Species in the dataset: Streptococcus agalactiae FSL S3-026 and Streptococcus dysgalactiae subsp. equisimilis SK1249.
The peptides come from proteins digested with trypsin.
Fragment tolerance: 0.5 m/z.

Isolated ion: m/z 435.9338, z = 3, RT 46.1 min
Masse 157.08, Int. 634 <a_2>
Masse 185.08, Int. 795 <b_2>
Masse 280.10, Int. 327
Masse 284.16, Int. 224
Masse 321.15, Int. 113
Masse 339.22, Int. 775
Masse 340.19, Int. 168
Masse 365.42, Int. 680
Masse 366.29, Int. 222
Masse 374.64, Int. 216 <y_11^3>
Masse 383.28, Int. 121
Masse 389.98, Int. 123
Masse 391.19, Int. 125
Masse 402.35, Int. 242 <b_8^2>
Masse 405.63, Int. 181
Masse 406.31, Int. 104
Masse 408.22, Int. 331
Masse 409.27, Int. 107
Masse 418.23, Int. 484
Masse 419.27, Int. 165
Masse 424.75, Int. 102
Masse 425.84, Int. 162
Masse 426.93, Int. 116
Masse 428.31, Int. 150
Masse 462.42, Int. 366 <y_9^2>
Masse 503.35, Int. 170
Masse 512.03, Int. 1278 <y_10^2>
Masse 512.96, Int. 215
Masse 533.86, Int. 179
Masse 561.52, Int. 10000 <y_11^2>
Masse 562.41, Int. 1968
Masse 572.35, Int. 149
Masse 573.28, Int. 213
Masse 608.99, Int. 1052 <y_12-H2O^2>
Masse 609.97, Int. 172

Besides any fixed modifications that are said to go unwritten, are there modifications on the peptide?
No, nothing to report.

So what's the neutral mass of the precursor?
That works out to 1304.780 Da: (m/z − 1.00728) × 3.

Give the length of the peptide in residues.
It has 13 residues.

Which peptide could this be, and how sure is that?
AIVVLAHVPATSK
Conf.: 99%

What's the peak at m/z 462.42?
The ion y_9^2 accounts for m/z 462.42: the last 9 residues (LAHVPATSK), charge 2+.

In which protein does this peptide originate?
5'-nucleotidase (yhcR, A0A8B4RCY6, Streptococcus agalactiae), residues 246 to 258 (other genes whose proteins hold it: 2).

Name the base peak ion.
At m/z 561.52 the ion is y_11^2, which denotes the last 11 residues (VVLAHVPATSK), charge 2+.

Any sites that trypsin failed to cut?
Zero missed sites.